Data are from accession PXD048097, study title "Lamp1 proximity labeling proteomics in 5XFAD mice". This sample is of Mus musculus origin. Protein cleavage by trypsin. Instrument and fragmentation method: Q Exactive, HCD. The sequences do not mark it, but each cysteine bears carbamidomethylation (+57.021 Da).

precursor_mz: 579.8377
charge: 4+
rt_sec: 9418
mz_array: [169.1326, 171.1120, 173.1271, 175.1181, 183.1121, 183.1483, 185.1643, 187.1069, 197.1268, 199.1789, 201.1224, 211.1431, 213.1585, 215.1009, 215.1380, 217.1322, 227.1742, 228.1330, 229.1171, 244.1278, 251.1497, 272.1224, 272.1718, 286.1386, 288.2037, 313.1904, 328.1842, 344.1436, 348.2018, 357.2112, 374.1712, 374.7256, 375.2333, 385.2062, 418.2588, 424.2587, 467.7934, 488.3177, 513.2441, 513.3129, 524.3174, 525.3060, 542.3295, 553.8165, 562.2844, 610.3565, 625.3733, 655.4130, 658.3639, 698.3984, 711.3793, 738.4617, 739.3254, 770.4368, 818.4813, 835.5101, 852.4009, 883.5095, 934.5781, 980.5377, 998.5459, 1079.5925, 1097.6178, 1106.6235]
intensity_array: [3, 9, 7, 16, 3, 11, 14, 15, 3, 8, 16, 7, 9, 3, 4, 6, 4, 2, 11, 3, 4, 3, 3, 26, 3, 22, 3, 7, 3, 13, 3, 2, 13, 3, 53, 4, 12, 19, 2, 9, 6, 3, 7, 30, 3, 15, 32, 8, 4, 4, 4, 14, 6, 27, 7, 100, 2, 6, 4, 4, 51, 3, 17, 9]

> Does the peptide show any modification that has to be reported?
Negative.

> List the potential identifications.
KLAQTLDLDVLGDVPLHLSIR
Confidence: 99%

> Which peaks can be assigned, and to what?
{"175.1181": "y1", "288.2037": "y2", "375.2333": "y3", "488.3177": "y4", "625.3733": "y5", "313.1904": "y5 2+", "738.4617": "y6", "835.5101": "y7", "418.2588": "y7 2+", "934.5781": "y8", "467.7934": "y8 2+", "525.3060": "y9 2+", "1106.6235": "y10", "553.8165": "y10 2+", "610.3565": "y11 2+", "542.3295": "b5", "655.4130": "b6", "770.4368": "b7", "883.5095": "b8", "998.5459": "b9", "1097.6178": "b10", "818.4813": "y7-NH3", "424.2587": "b4-NH3", "524.3174": "b5-H2O", "980.5377": "b9-H2O", "1079.5925": "b10-H2O", "169.1326": "internal VP-CO", "171.1120": "internal LG", "173.1271": "internal LS-CO", "183.1121": "internal LS-H2O", "183.1483": "internal PL-CO", "185.1643": "internal VL-CO", "187.1069": "internal DV-CO", "197.1268": "internal VP", "201.1224": "internal LS", "211.1431": "internal PL", "213.1585": "internal VL", "215.1009": "internal DV", "215.1380": "internal TL", "229.1171": "internal LD", "251.1497": "internal LH", "272.1224": "internal GDV", "286.1386": "internal LGD", "328.1842": "internal LDV", "344.1436": "internal DLD", "348.2018": "internal PLH", "385.2062": "internal DVLG"}

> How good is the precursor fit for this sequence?
Calculated m/z: 579.8376; error: +0.2 ppm.